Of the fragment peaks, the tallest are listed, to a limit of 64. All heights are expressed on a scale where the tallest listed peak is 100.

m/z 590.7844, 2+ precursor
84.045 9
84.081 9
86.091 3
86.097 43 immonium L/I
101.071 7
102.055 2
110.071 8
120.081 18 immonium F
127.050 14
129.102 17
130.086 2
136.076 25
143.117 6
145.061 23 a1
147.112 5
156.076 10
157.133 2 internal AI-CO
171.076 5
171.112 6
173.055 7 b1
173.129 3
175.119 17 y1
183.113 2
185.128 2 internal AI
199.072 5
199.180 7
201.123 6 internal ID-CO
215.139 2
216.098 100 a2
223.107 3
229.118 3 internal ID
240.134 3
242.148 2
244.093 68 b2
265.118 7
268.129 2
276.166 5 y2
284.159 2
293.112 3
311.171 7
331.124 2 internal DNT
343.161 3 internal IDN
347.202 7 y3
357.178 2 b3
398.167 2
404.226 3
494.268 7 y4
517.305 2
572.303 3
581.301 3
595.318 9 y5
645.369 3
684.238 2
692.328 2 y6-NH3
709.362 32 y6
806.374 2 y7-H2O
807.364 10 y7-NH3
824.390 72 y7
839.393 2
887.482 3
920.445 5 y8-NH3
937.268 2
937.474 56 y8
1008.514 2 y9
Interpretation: (cam)-DAIDNTFATR (medium) or D(cam)AIDNTFATR (very low)
Localization is not certain.
Precursor neutral mass: 1179.554 Da

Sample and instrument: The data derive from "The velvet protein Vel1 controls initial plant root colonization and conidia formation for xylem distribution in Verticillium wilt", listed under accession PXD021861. Sample origin: Verticillium dahliae JR2. Recorded for this sample: strain: JR2; material: mycelium; medium: potato dextrose medium; time: 72 h growth; extract: GFP-Trap affinity pull-down. Digestion: trypsin. Measurements were performed with Q Exactive HF as the instrument. The software merged each recognised isotope cluster into one peak at charge 1.